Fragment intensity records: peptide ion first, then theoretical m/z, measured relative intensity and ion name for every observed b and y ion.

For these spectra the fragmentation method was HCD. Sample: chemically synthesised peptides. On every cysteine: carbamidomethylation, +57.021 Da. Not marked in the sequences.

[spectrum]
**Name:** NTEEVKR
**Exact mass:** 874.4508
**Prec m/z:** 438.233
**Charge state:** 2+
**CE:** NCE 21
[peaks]
175.119: 15 y1
216.098: 51 b2
303.214: 7 y2
330.687: 15 y5^2+
345.140: 5 b3
381.211: 63 y6^2+
402.282: 14 y3
474.183: 8 b4
531.325: 39 y4
573.251: 4 b5
660.367: 100 y5
761.415: 10 y6

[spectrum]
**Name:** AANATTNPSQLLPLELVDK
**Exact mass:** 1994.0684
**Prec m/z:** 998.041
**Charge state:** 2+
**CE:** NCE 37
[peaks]
143.081: 10 b2
147.113: 9 y1
257.124: 46 b3
262.140: 23 y2
328.162: 20 b4
361.208: 16 y3
429.209: 7 b5
474.292: 22 y4
530.257: 3 b6
603.335: 14 y5
644.300: 4 b7
716.419: 5 y6
813.472: 100 y7
926.556: 19 y8
1039.640: 9 y9
1069.527: 1 b11
1167.698: 3 y10
1254.730: 5 y11
1351.783: 17 y12
1465.826: 2 y13
1566.874: 1 y14

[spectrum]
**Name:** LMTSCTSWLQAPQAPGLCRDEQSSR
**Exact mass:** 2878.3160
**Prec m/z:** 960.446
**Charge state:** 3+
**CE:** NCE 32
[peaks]
175.119: 20 y1
245.132: 24 b2
262.151: 4 y2
346.180: 8 b3
349.183: 3 y3
433.212: 3 b4
477.242: 11 y4
606.284: 26 y5
652.804: 26 y11^2+
688.323: 13 y12^2+
721.311: 3 y6
752.352: 3 y13^2+
800.878: 100 y14^2+
836.397: 64 y15^2+
900.426: 63 y16^2+
956.968: 68 y17^2+
1050.008: 42 y18^2+
1093.524: 42 y19^2+
1144.048: 34 y20^2+
1224.063: 22 y21^2+
1267.579: 24 y22^2+
1309.593: 6 b23^2+
1318.103: 33 y23^2+
1383.623: 6 y24^2+

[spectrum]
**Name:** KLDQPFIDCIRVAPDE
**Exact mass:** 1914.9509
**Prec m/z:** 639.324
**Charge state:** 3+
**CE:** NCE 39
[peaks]
148.060: 100 y1
242.186: 15 b2
243.140: 4 b4^2+
263.087: 28 y2
357.213: 21 b3
360.140: 80 y3
431.177: 9 y4
485.272: 53 b4
582.325: 15 b5
686.347: 13 y6
693.864: 21 b11^2+
716.350: 6 y12^2+
729.393: 31 b6
778.916: 5 b13^2+
799.431: 8 y7
957.504: 6 b8
959.461: 15 y8
1074.488: 17 y9

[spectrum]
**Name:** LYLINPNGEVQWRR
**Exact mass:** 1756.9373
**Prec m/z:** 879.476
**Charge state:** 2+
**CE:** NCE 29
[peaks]
175.119: 50 y1
277.155: 95 b2
390.239: 100 b3
571.297: 54 y9^2+
628.318: 49 y10^2+
684.860: 19 y11^2+
741.402: 39 y12^2+
1141.586: 46 y9
1255.629: 15 y10
1583.833: 13 b13

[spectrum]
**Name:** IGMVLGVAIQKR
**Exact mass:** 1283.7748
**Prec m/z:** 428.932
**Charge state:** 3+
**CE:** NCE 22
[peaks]
171.113: 8 b2
175.119: 1 y1
272.682: 1 y4^2+
302.153: 3 b3
308.200: 2 y5^2+
357.735: 1 y6^2+
386.245: 11 y7^2+
401.222: 3 b4
431.272: 2 y3
442.787: 23 y8^2+
492.322: 19 y9^2+
544.357: 3 y4
557.842: 27 y10^2+
586.353: 100 y11^2+
615.394: 7 y5
670.396: 1 b7
714.462: 2 y6
771.484: 7 y7
884.568: 4 y8

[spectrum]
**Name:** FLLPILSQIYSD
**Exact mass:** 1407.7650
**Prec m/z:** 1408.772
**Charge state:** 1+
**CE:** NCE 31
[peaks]
221.077: 11 y2
261.160: 95 b2
374.244: 50 b3
384.140: 8 y3
471.297: 100 b4
584.381: 86 b5
697.465: 40 b6
784.497: 10 b7
912.555: 43 b8
1025.639: 14 b9
1035.536: 16 y9

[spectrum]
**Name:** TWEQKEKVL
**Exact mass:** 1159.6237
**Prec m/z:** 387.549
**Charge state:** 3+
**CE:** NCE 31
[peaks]
132.102: 100 y1
231.170: 44 y2
288.134: 75 b2
308.705: 6 y5^2+
359.265: 26 y3
372.734: 4 y6^2+
417.177: 6 b3
437.256: 13 y7^2+
465.738: 7 b7^2+
488.308: 25 y4
530.295: 24 y8^2+
545.235: 1 b4
616.403: 31 y5
673.330: 2 b5
744.461: 13 y6
802.373: 3 b6
873.504: 15 y7